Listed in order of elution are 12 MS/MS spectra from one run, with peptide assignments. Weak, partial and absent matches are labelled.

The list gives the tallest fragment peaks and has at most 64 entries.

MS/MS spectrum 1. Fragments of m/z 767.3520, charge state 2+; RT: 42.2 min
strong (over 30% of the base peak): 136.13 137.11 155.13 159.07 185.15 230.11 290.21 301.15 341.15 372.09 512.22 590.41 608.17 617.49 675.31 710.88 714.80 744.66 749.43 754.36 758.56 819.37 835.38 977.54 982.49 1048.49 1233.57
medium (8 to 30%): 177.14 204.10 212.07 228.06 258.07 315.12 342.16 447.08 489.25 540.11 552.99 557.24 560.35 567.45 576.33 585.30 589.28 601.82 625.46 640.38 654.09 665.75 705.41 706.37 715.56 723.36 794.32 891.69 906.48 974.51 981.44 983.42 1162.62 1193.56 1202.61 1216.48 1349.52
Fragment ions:
675.31 y6
159.07 imm W
372.09 b4
155.13 b2-H2O
301.15 b3
617.49 y10^2
758.56 precursor-H2O^2
1233.57 y10
315.12 y3-H2O
1162.62 y9
204.10 y2
447.08 y4
1216.48 y10-NH3
560.35 y5
974.51 y8 or b8
Candidate: DGQAM(cam)LWDLNEGK - 75%
Neutral mass: 1532.689 Da

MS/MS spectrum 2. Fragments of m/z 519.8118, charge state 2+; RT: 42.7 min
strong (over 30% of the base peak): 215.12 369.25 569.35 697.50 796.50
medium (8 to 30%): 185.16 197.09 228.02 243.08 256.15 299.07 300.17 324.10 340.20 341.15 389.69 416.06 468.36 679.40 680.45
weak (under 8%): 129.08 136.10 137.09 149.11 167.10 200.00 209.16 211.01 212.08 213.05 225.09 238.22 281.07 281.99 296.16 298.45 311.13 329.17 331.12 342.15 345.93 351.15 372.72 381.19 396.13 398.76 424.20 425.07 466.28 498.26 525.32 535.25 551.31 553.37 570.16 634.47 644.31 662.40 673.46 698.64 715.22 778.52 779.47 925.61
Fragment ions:
697.50 y6
569.35 y5
796.50 y7
215.12 a2
369.25 y3
243.08 b2
680.45 y6-NH3
468.36 y4
340.20 y6-H2O^2
679.40 y6-H2O
185.16 y1
256.15 y2
389.69 y7-H2O^2
324.10 b3-H2O
225.09 b2-H2O
570.16 y5+i
551.31 y5-H2O
238.22 y2-H2O
398.76 y7^2
778.52 y7-H2O
698.64 y6+i
167.10 y1-H2O
553.37 b5-H2O
Candidate: ELVQTVLAR(+10) - 99%
Chemical formula: C39[13C]6H81N9[15N]4O14 | Monoisotopic mass: 1037.6109 Da | Error: -1.7 ppm | Neutral mass: 1037.609 Da | Residues the ladder does not order: E1-L2

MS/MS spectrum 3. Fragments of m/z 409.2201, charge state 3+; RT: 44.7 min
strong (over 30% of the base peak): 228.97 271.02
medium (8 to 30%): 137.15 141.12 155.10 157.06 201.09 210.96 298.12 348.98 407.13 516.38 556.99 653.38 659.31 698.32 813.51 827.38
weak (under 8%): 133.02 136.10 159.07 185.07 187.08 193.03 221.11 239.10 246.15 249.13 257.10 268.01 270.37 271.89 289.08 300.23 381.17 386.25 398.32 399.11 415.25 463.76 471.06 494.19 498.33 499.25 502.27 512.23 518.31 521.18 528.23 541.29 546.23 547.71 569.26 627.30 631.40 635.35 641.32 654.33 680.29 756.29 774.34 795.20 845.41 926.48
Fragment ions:
137.15 y1-H2O
813.51 y6
653.38 y5
155.10 y1
516.38 y4
407.13 y6^2
556.99 y9^2
157.06 a2
415.25 y3
654.33 y5+i
499.25 y4-NH3
463.76 y7^2
185.07 b2
926.48 y7
300.23 b3
498.33 y4-H2O
Candidate: IADLC(cam)HTFIK(+8) - 99%
Chemical formula: C49[13C]6H88N12[15N]2O15S | Monoisotopic mass: 1224.6416 Da | Error: -2.6 ppm | Neutral mass: 1224.638 Da | Residues the ladder does not order: F8-I9

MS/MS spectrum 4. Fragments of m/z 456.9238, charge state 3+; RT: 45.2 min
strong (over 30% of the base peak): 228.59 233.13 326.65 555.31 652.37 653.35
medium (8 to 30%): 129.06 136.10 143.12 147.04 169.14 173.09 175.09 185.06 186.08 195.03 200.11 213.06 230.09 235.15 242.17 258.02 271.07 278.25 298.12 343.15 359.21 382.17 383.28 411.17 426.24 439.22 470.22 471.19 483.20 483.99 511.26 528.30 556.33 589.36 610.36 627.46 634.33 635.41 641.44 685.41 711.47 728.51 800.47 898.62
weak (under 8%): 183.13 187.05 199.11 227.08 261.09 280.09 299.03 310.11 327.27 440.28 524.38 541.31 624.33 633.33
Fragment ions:
652.37 b6
555.31 b5
326.65 b6^2
653.35 b6+i
634.33 y11^2 or b6-H2O
278.25 b5^2
359.21 y6^2
556.33 b5+i
147.04 y1
310.11 b3-NH3
199.11 b2
327.27 b3
Candidate: TPKLDPTM(ox)PPKK - 25% or K(+8)PPQPELGDLTR(+10) - 25%
Different peptides fit this precursor.
Neutral mass: 1367.750 Da

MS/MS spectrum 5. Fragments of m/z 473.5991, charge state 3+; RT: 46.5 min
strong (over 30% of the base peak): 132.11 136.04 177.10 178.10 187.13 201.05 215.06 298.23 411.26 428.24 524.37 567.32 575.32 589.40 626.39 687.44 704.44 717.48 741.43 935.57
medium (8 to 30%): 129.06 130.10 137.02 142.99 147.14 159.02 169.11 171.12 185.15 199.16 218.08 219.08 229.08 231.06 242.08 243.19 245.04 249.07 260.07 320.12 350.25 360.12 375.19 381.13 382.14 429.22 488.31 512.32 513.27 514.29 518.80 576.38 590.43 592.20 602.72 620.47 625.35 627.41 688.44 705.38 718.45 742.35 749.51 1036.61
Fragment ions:
187.13 a2
567.32 y9^2
215.06 b2
935.57 y7
602.72 y10^2
1036.61 y8
375.19 y6^2
518.80 y8^2
159.02 imm W
620.47 y5
512.32 b9-H2O^2
749.51 y6
Candidate: TLAPTWEELSK(+8)K(+8) - 80%
Neutral mass: 1417.775 Da

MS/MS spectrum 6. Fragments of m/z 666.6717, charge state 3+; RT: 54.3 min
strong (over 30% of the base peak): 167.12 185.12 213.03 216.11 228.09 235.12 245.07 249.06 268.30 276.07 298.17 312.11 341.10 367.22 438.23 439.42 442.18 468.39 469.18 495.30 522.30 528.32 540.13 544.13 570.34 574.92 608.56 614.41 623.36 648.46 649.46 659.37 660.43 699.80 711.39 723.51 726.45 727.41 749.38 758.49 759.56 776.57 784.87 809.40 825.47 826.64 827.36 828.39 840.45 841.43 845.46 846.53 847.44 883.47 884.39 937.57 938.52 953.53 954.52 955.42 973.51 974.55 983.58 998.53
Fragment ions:
784.87 y14^2
185.12 y1
841.43 y15^2
749.38 y13^2
699.80 y12^2
649.46 y11^2
758.49 b8
216.11 b2
Candidate: TNTLAVTGGEDDK(+8)AFVWR(+10) - 65%
Neutral mass: 1996.993 Da

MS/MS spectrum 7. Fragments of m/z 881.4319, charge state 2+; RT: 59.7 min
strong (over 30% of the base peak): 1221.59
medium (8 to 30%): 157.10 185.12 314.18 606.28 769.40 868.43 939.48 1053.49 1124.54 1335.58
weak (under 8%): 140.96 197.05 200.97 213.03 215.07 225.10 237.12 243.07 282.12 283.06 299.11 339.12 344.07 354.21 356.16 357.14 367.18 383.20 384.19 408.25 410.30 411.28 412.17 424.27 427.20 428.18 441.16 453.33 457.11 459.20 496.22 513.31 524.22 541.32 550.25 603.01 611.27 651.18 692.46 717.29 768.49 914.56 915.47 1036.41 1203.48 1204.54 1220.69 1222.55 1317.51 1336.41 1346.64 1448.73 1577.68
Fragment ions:
1221.59 y10
1335.58 y11
769.40 y5
314.18 b3
157.10 a2
1053.49 y8
868.43 y6
185.12 y1 or b2
939.48 y7
606.28 y4
1124.54 y9
611.27 y10^2
1448.73 y12
459.20 y3
427.20 b4
1204.54 y10-NH3
299.11 y2
541.32 b5
1222.55 y10+i
692.46 b7-NH3
441.16 y3-H2O
1036.41 y8-NH3
282.12 y2-NH3
1336.41 y11+i
513.31 a5
524.22 b5-NH3
Candidate: AIELNPANAVYFC(cam)NR(+10) - 99%
Chemical formula: C71[13C]6H118N18[15N]4O23S | Monoisotopic mass: 1760.8544 Da | Error: -2.9 ppm | Neutral mass: 1760.849 Da | Residues the ladder does not order: A1-E3, N14-R15

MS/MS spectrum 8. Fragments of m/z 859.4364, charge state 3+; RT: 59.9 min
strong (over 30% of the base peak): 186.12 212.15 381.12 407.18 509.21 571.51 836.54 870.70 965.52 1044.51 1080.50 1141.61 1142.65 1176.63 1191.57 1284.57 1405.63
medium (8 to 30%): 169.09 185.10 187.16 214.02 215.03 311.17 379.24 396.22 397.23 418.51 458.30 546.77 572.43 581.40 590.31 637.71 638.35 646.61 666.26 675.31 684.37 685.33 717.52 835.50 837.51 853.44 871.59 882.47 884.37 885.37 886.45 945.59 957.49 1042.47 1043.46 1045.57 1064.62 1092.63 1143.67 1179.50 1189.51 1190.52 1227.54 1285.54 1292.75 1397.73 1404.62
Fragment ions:
836.54 y7
1284.57 y11
1080.50 y9
965.52 y8
870.70 b17^2
509.21 y4
381.12 y3
546.77 b11^2
379.24 b3
458.30 b4-H2O
1285.54 y11+i
581.40 b12-H2O^2
590.31 b12^2
837.51 y7+i
185.10 y1
945.59 y17^2 or b10
1179.50 b12
1397.73 y12
638.35 y5
1292.75 b13
853.44 precursor-H2O^3
1227.54 y10
675.31 b14^2
1092.63 b11
Candidate: VLR(+10)PPGGGSNFSLGFDEPTEQPVR(+10) - 99%
Chemical formula: C101[13C]12H174N24[15N]8O36 | Monoisotopic mass: 2575.2934 Da | Error: -2.3 ppm | Neutral mass: 2575.287 Da | Residues the ladder does not order: V1-R3, P4-F11, P18-T19, P22-V23

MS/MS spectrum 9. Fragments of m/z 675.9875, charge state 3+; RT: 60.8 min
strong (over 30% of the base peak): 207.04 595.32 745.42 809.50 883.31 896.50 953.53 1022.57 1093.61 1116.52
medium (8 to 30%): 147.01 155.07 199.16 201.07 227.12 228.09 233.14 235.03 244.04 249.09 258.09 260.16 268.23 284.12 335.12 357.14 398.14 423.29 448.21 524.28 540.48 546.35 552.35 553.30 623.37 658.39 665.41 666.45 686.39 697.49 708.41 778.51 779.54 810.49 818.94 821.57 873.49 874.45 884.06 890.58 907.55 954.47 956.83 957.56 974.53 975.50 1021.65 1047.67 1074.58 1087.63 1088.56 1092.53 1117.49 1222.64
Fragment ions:
883.31 y13^2
665.41 b5
956.83 y14^2
233.14 a2
155.07 y1
818.94 y12^2
1074.58 b8
658.39 y5
268.23 y2
821.57 y6
Candidate: LFEC(cam)DR(+10)DQMYYNLLK(+8) - 85%
Chemical formula: C77[13C]12H134N16[15N]6O27S2 | Monoisotopic mass: 2024.9455 Da | Error: -2.4 ppm | Neutral mass: 2024.941 Da | Residues the ladder does not order: C4-D5, R6-Q8, Y11-L13

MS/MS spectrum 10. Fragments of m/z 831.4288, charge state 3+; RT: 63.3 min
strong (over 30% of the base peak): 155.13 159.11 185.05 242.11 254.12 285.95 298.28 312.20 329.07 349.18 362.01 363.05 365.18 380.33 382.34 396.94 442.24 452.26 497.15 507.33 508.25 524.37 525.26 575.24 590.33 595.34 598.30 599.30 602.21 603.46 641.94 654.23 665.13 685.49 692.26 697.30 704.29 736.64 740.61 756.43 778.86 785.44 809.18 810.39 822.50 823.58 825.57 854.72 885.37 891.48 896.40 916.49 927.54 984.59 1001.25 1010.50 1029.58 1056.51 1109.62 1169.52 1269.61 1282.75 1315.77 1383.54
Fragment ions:
525.26 b5
896.40 y7
365.18 y3
599.30 y5
452.26 y4
984.59 y17^2
825.57 precursor-H2O^3
1169.52 b21^2
1269.61 y10
810.39 b8
1109.62 b11
1383.54 y11
885.37 y15^2
1010.50 b10
692.26 y11^2
155.13 y1
785.44 y13^2
Candidate: K(+8)GIAFPTSISVNNC(cam)VC(cam)HFSPLK(+8) - 99%
Chemical formula: C98[13C]12H174N26[15N]4O31S2 | Monoisotopic mass: 2491.2687 Da | Error: -1.6 ppm | Neutral mass: 2491.265 Da | Residues the ladder does not order: K1-F5, P6-T7, N13-V15, C16-H17, P20-L21

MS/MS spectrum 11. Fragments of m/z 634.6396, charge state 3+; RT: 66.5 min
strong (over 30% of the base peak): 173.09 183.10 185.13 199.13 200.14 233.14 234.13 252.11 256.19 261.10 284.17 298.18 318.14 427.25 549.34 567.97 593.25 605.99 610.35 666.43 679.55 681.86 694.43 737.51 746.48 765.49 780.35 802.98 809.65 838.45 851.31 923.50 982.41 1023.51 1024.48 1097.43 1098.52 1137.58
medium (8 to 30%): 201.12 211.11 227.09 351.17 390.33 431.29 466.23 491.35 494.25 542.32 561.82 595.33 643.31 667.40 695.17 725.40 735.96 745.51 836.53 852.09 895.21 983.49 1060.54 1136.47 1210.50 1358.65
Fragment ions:
567.97 y14^3
746.48 y12^2
851.31 y14^2
802.98 y13^2 or b14^2
427.25 y3
173.09 a2
923.50 y7
681.86 y11^2
185.13 y1
298.18 y2 or b3
836.53 y6
542.32 y4
1060.54 y8
431.29 y10^3
895.21 y15^2
Candidate: LSPLEAC(cam)AHSFFDELR(+10) - 99%
Chemical formula: C78[13C]6H126N18[15N]4O26S | Monoisotopic mass: 1900.9017 Da | Error: -2.5 ppm | Neutral mass: 1900.897 Da | Residues the ladder does not order: P3-L4, C7-A8, E14-L15

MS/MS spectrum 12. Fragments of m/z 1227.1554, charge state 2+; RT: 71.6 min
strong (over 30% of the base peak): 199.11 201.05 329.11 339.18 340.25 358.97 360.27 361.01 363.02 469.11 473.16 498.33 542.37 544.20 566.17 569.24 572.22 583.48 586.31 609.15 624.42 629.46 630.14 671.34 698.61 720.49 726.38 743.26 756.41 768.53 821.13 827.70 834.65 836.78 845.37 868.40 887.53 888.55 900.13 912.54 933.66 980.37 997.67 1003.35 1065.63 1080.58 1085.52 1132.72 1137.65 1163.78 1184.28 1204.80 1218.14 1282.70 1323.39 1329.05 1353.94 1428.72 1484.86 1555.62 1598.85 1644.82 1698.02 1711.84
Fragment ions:
1598.85 y15
1698.02 y16
1428.72 y13
720.49 y6
1080.58 y10
1218.14 precursor-H2O^2
912.54 b9
756.41 b7
Candidate: ALPDMEVVGLNFSSATTPELLLK(+8) - 85%
Chemical formula: C104[13C]6H181N23[15N]2O35S | Monoisotopic mass: 2452.3015 Da | Error: -2.1 ppm | Neutral mass: 2452.296 Da | Residues the ladder does not order: A1-V7, N11-S13, S14-T17, P18-K23

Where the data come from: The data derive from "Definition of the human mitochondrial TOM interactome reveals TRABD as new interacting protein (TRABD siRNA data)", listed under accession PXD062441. Material from Homo sapiens was analysed. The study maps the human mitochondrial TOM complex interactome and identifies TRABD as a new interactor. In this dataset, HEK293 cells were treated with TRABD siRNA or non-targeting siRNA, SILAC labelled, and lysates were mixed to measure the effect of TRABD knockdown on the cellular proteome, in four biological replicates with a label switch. Recorded for this sample: strain: HEK293 Flp-In T-REx; material: whole cell lysate; medium: SILAC DMEM high glucose with 10% dialyzed FBS; time: 72 h after siRNA transfection; silac mix: TRABD siRNA versus non-targeting siRNA. Proteins were cut into peptides with trypsin. MS2 spectra: HCD, acquired on Orbitrap Ascend. The fragment scans are low resolution (about ±0.5 m/z).